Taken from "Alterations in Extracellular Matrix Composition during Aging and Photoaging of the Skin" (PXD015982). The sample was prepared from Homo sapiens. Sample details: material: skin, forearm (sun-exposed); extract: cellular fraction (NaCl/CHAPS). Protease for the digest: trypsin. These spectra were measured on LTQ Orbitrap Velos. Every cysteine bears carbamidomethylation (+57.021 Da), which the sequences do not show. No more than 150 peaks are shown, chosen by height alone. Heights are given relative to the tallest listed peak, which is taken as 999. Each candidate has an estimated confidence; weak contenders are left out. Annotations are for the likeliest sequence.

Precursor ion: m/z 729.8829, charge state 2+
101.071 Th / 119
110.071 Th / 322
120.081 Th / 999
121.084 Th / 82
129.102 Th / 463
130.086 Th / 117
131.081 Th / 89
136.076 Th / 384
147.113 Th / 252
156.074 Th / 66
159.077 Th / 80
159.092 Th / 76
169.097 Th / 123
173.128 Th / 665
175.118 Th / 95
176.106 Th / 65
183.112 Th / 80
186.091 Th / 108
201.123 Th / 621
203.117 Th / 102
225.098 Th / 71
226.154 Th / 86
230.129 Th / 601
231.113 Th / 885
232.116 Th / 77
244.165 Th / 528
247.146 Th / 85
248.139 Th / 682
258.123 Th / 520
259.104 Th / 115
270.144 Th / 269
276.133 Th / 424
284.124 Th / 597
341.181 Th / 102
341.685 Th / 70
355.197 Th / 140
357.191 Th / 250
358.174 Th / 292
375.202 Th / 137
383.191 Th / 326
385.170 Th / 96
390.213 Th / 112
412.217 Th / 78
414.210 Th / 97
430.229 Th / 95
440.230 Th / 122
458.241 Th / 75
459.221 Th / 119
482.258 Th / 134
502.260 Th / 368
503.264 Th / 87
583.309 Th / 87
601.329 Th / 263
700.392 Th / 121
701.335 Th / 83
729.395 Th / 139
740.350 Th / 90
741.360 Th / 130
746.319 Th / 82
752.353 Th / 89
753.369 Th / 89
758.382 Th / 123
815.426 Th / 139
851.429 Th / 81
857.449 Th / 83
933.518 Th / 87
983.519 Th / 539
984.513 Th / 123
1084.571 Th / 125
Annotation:
m/z 147.113: y1 +K
m/z 244.165: y2 +P
m/z 502.260: y5 +SGN
m/z 601.329: y6 +V
m/z 700.392: y7 +V
m/z 815.426: y8 +D
m/z 983.519: y10 +PA
m/z 1084.571: y11 +T
m/z 276.133: b2 +QF
m/z 375.202: b3 +V
m/z 129.102: y1-H2O
m/z 130.086: y1-NH3
m/z 226.154: y2-H2O
m/z 341.181: y3-NH3
m/z 258.123: b2-H2O
m/z 259.104: b2-NH3
m/z 357.191: b3-H2O
m/z 358.174: b3-NH3
m/z 458.241: b4-H2O
m/z 459.221: b4-NH3
m/z 741.360: b7-H2O
m/z 101.071: a1
m/z 248.139: a2
m/z 169.097: internal-PA
m/z 173.128: internal-VT-CO
m/z 183.112: internal-VT-H2O
m/z 201.123: internal-VT
m/z 247.146: internal-FV
m/z 270.144: internal-TPA
m/z 284.124: internal-PAD
m/z 383.191: internal-PADV
m/z 385.170: internal-TPAD
m/z 482.258: internal-PADVV
m/z 120.081: imm. F
m/z 121.084: imm. F iso1
m/z 503.264: y5 iso1
Interpretation: QFVTPADVVSGNPK
Estimated confidence: firm
Lower-ranked matches: none found
Modifications: none | Monoisotopic mass: 1457.7514 Da | Precursor error: -0.1 ppm | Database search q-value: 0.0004